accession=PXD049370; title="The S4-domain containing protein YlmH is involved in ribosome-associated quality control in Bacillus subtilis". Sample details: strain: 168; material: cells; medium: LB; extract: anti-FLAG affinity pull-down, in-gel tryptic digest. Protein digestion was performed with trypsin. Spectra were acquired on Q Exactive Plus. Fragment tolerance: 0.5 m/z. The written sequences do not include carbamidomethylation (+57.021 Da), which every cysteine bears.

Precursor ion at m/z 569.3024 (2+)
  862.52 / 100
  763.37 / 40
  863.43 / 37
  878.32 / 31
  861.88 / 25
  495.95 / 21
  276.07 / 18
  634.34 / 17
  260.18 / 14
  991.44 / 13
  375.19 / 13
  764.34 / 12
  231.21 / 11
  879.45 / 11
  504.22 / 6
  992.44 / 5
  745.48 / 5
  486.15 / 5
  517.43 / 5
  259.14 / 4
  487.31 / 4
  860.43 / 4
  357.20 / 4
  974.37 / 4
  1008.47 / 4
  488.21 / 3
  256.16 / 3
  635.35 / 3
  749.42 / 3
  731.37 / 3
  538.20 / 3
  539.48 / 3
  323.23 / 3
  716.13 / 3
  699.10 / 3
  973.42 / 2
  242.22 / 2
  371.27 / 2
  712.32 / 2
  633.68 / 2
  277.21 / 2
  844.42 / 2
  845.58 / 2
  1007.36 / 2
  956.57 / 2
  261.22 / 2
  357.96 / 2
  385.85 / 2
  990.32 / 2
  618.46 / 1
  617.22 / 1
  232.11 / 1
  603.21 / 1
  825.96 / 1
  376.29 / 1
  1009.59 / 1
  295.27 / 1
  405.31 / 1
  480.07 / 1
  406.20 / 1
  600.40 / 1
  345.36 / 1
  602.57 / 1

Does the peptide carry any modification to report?
No modifications to list.

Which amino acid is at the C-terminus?
Lysine [K].

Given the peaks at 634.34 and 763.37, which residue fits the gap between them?
Here the gap is 129.03, a match for glutamate (E) with its residue mass of 129.04.

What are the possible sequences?
FKVENMEIK - 99%

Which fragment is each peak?
260.18 is y2, 634.34 is y5, 763.37 is y6, 862.52 is y7, 495.95 is y8²⁺, 276.07 is b2, 375.19 is b3, 504.22 is b4, 749.42 is b6, 878.32 is b7, 991.44 is b8, 242.22 is y2-H2O, 371.27 is y3-H2O, 259.14 is b2-NH3, 357.20 is b3-H2O, 486.15 is b4-H2O, 731.37 is b6-H2O, 860.43 is b7-H2O, 974.37 is b8-NH3, 376.29 is b3 iso1, 635.35 is y5 iso1, 764.34 is y6 iso1, 863.43 is y7 iso1, 879.45 is b7 iso1, 992.44 is b8 iso1

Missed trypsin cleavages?
The chain stayed uncut after K2, which makes 1.

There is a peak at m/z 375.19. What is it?
For m/z 375.19, the assignment is b3: the first 3 residues (FKV), charge 1+.

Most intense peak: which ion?
m/z 862.52 is assigned as y7, that is, the last 7 residues (VENMEIK), charge 1+.

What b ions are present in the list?
b2, b3, b4, b6, b7 and b8.